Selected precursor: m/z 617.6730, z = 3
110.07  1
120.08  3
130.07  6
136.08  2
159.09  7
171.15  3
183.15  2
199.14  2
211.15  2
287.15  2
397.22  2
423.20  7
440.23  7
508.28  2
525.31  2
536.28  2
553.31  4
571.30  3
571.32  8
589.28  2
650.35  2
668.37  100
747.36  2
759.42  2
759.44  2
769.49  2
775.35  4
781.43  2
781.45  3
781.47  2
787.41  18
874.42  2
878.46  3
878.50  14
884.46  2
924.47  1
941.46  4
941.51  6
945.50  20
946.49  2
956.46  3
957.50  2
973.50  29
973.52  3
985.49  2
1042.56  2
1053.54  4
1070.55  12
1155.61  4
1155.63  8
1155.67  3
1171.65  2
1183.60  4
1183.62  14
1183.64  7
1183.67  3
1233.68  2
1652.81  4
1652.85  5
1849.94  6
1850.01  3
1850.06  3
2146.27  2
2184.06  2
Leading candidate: VVFRNGNWPIPGERIP, probability 90%
Chemical formula: C86H131N25O21; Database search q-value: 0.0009; Protein: Renin receptor (ATP6AP2, O75787); Position in protein: 28-43; Order not fixed by the main ion series: F3-N7, G12-P16
Identified fragments: 159.09 W immonium, 171.15 a(2)+, 199.14 b(2)+, 397.22 WPI internal, 440.23 PGER internal, 553.31 y(5)-H2O+, 571.32 y(5)+, 650.35 y(6)-H2O+, 668.37 y(6)+, 781.47 y(7)+, 787.41 b(7)+, 878.50 y(8)+, 945.50 a(8)+, 956.46 b(8)-NH3+, 973.50 b(8)+, 1042.56 a(9)+, 1053.54 b(9)-NH3+, 1070.55 b(9)+, 1155.63 a(10)+, 1183.64 b(10)+, 1652.85 y(14)+

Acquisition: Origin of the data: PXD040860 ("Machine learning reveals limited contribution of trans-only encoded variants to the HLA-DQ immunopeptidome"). The sample comes from Homo sapiens. Conditions of this sample: run type: fraction series; strain: IHW09084; material: HLA-homozygous B lymphoblastoid cells; medium: RPMI with 15% fetal bovine serum and sodium pyruvate; extract: HLA-DQ-bound peptides (SPVL3 antibody affinity eluate); fraction: RP-HPLC fraction 23. These peptides were analyzed without prior protease digestion. The instrument in this experiment was TripleTOF 5600.